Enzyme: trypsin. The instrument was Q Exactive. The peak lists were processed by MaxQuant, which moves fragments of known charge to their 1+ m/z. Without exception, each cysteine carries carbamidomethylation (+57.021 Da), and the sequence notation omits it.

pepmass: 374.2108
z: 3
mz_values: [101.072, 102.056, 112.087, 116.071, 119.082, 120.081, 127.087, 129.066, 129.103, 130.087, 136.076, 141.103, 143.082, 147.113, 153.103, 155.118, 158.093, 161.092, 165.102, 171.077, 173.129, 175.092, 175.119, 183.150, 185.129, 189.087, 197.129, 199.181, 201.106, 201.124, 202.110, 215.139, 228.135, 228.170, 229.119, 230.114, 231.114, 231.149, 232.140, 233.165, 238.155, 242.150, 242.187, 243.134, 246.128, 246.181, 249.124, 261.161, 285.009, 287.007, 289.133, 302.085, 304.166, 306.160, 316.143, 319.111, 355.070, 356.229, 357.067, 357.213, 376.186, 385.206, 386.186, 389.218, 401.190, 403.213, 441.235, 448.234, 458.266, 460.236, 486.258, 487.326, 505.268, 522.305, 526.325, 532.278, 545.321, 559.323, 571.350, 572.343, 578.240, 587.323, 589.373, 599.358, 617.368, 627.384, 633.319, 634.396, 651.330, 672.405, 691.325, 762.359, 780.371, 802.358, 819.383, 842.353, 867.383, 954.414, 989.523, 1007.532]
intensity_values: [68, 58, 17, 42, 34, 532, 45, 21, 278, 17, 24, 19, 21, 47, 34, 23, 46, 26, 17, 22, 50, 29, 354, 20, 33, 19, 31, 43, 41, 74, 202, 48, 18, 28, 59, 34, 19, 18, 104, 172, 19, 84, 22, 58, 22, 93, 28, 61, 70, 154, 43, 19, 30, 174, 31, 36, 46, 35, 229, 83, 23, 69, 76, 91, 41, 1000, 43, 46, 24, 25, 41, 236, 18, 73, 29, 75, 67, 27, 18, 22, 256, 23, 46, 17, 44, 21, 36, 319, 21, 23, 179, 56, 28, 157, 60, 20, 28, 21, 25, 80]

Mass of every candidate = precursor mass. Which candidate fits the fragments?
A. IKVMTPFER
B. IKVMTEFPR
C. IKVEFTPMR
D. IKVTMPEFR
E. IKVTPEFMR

Option C: IKVEFTPMR. Totals of matched b and y ions: 5 for A, 4 for B, 9 for C, 4 for D and 5 for E.

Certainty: very high, 99%
Peak identities: y1 175.119 | y2 306.160 | y3 403.213 | y3 2+ 202.110 | y5 651.330 | y6 780.371 | y8 1007.532 | b2 242.187 | b5 617.368 | y1-NH3 158.093 | y2-NH3 289.133 | y3-NH3 386.186 | y5-H2O 633.319 | y6-H2O 762.359 | y8-H2O 989.523 | b5-H2O 599.358 | a5 589.373 | KVE internal 357.213 | VEF internal 376.186 | imm(E) 102.056 | imm(R-NH3) 112.087 | imm(F) 120.081